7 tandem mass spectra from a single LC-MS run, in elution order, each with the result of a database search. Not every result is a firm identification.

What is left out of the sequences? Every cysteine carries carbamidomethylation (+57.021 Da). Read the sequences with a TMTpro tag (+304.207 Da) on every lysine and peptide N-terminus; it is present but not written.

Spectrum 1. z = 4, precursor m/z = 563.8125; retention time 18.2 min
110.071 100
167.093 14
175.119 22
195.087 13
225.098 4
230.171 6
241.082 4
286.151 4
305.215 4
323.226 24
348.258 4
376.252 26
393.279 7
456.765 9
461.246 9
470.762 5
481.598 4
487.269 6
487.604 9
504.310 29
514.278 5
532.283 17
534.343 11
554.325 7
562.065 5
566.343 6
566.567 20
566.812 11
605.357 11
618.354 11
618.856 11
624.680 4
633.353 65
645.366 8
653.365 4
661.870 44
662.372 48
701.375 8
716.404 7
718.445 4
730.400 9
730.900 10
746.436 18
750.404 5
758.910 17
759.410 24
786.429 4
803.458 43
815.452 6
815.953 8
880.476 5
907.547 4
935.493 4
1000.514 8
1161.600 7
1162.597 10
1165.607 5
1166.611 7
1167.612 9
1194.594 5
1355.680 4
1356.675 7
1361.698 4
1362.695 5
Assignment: AQERELLEAVDARYQR picked at isotope +1
P(correct): 0.30
Observed mass: 2251.221 Da (M+1 peak)
Explained peaks:
y1: 175.119
y2-NH3: 286.151
intact tag: 305.215
a1: 348.258
b1: 376.252
b2: 504.310
a3: 605.357
b3: 633.353

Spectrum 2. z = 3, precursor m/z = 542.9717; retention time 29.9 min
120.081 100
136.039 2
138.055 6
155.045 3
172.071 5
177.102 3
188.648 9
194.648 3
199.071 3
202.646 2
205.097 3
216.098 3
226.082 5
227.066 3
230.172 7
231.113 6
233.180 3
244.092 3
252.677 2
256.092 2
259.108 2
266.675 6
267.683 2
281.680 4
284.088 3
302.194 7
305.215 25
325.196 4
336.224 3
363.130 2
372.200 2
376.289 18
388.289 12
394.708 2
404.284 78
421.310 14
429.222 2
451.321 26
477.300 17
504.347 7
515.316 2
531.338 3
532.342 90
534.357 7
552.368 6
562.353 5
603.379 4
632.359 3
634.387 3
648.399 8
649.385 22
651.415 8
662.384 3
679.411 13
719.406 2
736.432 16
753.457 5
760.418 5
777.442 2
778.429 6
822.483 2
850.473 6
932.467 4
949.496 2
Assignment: VQFGNE[Dehydrated]NTK
P(correct): 0.60
Also possible: VQFGNENT[Dehydrated]K 0.25
The fragments leave the site open.
From protein: RNA-binding protein 26 (RBM26, Q5T8P6)
Observed mass: 1625.893 Da
Explained peaks under the best match:
imm(F): 120.081
int. GN: 172.071
int. FG-CO: 177.102
int. FG: 205.097
int. NT: 216.098
int. NE[Dehydrated]: 226.082
y2-H2O^2: 267.683
intact tag: 305.215
y3-NH3^2: 325.196
a1: 376.289
b1: 404.284
y1: 451.321
a2: 504.347
b2-NH3: 515.316
b2: 532.342
y2-H2O: 534.357
y2: 552.368
y3-H2O: 648.399
y3-NH3: 649.385
a3: 651.415
b3-NH3: 662.384
b3: 679.411
b4-NH3: 719.406
b4: 736.432
y4-NH3: 760.418
y4: 777.442
a5: 822.483
b5: 850.473

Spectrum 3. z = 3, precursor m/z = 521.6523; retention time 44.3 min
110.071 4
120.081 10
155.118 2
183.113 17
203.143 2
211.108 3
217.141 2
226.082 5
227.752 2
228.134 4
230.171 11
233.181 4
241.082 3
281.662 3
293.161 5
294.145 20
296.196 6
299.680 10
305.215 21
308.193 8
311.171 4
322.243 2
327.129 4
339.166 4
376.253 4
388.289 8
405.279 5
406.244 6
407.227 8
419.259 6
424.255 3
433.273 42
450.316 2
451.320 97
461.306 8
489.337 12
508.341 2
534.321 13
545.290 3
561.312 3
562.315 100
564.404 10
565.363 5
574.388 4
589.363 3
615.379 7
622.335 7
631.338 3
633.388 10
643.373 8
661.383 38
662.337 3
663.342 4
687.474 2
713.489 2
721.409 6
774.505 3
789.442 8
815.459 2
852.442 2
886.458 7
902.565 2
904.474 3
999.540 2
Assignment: QEVQN[Ammonia-loss]LIK
P(correct): 0.75
Observed mass: 1561.935 Da
Explained peaks:
int. N[Ammonia-loss]L-CO: 183.113
int. N[Ammonia-loss]L: 211.108
int. QN[Ammonia-loss]: 226.082
int. VQ: 228.134
intact tag: 305.215
int. QN[Ammonia-loss]L: 339.166
a1: 405.279
b1: 433.273
y1: 451.320
a2: 534.321
b2-NH3: 545.290
b2: 562.315
y2: 564.404
a3: 633.388
b3-H2O: 643.373
b3: 661.383
y4: 774.505
b4: 789.442
b5: 886.458
y5: 902.565
b6: 999.540

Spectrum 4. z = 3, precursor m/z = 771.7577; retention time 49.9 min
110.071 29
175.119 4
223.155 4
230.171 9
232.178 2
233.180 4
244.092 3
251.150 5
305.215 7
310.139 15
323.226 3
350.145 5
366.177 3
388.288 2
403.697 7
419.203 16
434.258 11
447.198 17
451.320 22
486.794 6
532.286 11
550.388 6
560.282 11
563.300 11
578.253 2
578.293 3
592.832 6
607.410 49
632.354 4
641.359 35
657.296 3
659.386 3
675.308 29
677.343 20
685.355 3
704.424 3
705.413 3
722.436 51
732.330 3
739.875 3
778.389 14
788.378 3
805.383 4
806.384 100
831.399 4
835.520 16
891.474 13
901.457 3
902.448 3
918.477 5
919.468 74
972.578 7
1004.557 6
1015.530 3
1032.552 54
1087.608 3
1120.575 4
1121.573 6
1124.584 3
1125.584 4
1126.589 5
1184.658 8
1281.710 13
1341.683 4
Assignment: EENEILPPDHLN[Deamidated]GVK
P(correct): 0.99
Elemental formula: C90[13C]14H167N21[15N]4O33
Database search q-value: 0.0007
From protein: 45 kDa calcium-binding protein (SDF4, Q9BRK5)
Observed mass: 2312.251 Da
Explained peaks:
imm(H): 110.071
int. HL-CO: 223.155
int. EN: 244.092
int. HL: 251.150
intact tag: 305.215
int. PPD: 310.139
int. PDH: 350.145
int. DHL: 366.177
b1: 434.258
int. PPDH: 447.198
y1: 451.320
y6^2: 486.794
y2: 550.388
int. PPDHL: 560.282
b2: 563.300
int. PDHLN[Deamidated]: 578.253
y8^2: 592.832
y3: 607.410
y9-H2O^2: 632.354
y9^2: 641.359
int. PPDHLN[Deamidated]: 675.308
b3: 677.343
y4-H2O: 704.424
y4-NH3: 705.413
y4: 722.436
b10^2: 739.875
a4: 778.389
b4-H2O: 788.378
b4: 806.384
y5: 835.520
a5: 891.474
b5-H2O: 901.457
b5-NH3: 902.448
b5: 919.468
y6: 972.578
a6: 1004.557
b6-NH3: 1015.530
b6: 1032.552
y7: 1087.608
y8: 1184.658
y9: 1281.710
b9: 1341.683

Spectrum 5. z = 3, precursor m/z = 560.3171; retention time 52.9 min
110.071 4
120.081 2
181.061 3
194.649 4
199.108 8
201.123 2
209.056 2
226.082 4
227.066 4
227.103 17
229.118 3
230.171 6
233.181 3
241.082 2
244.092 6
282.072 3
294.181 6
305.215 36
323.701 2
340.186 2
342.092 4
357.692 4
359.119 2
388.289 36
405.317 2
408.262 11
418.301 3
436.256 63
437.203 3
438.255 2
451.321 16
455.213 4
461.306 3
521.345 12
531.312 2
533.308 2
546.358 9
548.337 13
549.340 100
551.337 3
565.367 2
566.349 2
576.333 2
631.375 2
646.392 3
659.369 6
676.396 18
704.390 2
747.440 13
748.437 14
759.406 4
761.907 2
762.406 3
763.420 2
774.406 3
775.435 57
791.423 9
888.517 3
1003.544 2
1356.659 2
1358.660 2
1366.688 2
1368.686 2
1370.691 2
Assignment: MLPEIDQN[Ammonia-loss]K
P(correct): 0.75
Observed mass: 1677.929 Da
Explained peaks:
int. PE-CO: 199.108
int. ID-CO: 201.123
int. QN[Ammonia-loss]: 226.082
int. PE: 227.103
int. ID: 229.118
int. DQ: 244.092
intact tag: 305.215
int. LPE: 340.186
a1: 408.262
b1: 436.256
y1: 451.321
int. PEID: 455.213
a2: 521.345
y2-NH3: 531.312
y2: 548.337
b2: 549.340
b3: 646.392
y3-NH3: 659.369
y3: 676.396
a4: 747.440
b4: 775.435
y4: 791.423
b5: 888.517
b6: 1003.544

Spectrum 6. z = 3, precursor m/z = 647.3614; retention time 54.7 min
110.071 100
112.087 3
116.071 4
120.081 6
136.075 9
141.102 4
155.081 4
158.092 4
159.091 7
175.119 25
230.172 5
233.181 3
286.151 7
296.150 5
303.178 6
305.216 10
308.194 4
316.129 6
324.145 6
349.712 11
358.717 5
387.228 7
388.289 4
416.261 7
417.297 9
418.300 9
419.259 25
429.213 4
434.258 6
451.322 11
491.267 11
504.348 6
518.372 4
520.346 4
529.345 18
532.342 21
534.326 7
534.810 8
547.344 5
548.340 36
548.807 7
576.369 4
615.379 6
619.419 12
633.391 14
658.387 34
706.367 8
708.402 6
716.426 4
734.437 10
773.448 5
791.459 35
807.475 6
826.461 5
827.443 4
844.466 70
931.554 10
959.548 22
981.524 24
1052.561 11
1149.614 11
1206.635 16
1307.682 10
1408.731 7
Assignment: NLTTGPAHWELLQR
P(correct): 0.99
Elemental formula: C81[13C]7H139N23[15N]2O24
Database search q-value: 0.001
From protein: Omega-amidase NIT2 (NIT2, Q9NQR4)
Observed mass: 1939.062 Da
Explained peaks:
imm(H): 110.071
imm(R-NH3): 112.087
int. GP: 155.081
y1-NH3: 158.092
imm(W): 159.091
y1: 175.119
y2-NH3: 286.151
int. HW-CO: 296.150
y2: 303.178
intact tag: 305.216
int. WE: 316.129
int. HW: 324.145
y3: 416.261
b1: 419.259
int. WEL: 429.213
y7^2: 491.267
a2: 504.348
y4: 529.345
b2: 532.342
b8^2: 548.807
b3-H2O: 615.379
b3: 633.391
y5: 658.387
b10^2: 706.367
b4-H2O: 716.426
b4: 734.437
b5-H2O: 773.448
b5: 791.459
y6-H2O: 826.461
y6-NH3: 827.443
y6: 844.466
a7: 931.554
b7: 959.548
y7: 981.524
y8: 1052.561
y9: 1149.614
y10: 1206.635
y11: 1307.682
y12: 1408.731

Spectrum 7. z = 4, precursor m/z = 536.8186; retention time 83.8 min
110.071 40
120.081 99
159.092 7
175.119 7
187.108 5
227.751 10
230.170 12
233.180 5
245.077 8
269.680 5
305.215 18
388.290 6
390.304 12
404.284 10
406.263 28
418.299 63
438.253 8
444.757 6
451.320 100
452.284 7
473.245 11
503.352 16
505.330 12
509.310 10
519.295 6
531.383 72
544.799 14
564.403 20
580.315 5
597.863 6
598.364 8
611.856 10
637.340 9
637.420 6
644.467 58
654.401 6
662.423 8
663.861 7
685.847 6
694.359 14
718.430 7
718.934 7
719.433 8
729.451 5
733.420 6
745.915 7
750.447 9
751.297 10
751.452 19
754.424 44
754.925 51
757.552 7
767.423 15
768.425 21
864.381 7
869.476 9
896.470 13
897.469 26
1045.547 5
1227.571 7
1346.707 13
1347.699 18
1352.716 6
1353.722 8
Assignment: LLLINNAGSLGDVSK, carrying a sodium ion in place of a proton (+21.982 Da) at an undetermined site
P(correct): 0.90
From protein: Sepiapterin reductase (SPR, P35270)
Observed mass: 2143.245 Da
Explained peaks:
y2^2: 269.680
intact tag: 305.215
a1: 390.304
b1: 418.299
y1: 451.320
b2: 531.383
y8^2: 544.799
y9^2: 580.315
y10^2: 637.340
y3: 637.420
b3: 644.467
y11-NH3^2: 685.847
y11^2: 694.359
b4: 757.552

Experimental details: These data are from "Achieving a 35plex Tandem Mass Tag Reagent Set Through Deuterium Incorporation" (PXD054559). Taxon: Homo sapiens. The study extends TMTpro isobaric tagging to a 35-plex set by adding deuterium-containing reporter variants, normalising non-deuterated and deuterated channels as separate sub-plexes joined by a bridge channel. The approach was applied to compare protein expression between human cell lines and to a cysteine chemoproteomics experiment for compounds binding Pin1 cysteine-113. Sample details: material: cells. Proteolytic enzyme: trypsin. Ions fragmented via HCD.